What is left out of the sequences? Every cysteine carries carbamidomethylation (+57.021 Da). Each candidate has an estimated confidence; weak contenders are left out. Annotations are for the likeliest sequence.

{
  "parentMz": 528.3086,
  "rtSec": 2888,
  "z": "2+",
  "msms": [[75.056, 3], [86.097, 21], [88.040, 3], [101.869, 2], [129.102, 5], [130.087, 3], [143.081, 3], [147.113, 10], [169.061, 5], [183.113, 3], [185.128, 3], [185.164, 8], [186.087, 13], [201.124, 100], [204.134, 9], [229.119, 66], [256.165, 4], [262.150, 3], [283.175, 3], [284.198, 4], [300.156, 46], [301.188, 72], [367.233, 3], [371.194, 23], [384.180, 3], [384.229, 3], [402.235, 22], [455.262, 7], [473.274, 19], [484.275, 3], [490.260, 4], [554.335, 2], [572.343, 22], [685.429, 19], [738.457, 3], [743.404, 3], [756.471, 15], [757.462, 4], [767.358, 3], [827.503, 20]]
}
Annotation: 147.113 (y1 +K); 204.134 (y2 +G); 301.188 (y3 +P); 402.235 (y4 +T); 473.274 (y5 +A); 572.343 (y6 +V); 685.429 (y7 +L); 756.471 (y8 +A); 827.503 (y9 +A); 229.119 (b2 +DL); 300.156 (b3 +A); 371.194 (b4 +A); 484.275 (b5 +L); 129.102 (y1-H2O); 130.087 (y1-NH3); 283.175 (y3-H2O); 384.229 (y4-H2O); 455.262 (y5-H2O); 554.335 (y6-H2O); 738.457 (y8-H2O); 88.040 (a1); 201.124 (a2); 143.081 (int AA); 185.128 (int LA); 256.165 (int LAA); 284.198 (int ALV); 86.097 (L/I immonium)
Peptide candidates:
  DLAALVATPGK - 0.99
Molecular formula: C47H82N12O15
Calculated mass: 1054.6023 Da
Error: +0.4 ppm
Bonds covered: 9 of 10
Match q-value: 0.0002
Order not shown by the fragments: D1-L2

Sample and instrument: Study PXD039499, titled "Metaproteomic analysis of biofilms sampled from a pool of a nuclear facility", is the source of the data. Conditions of this sample: organism: biofilm bacterial community (Sphingomonas, Caulobacter, Acidovorax); material: biofilm scraped from pool wall; setting: storage pool for radioactive materials in a nuclear facility. The protease here was trypsin. Instrument = Q Exactive HF.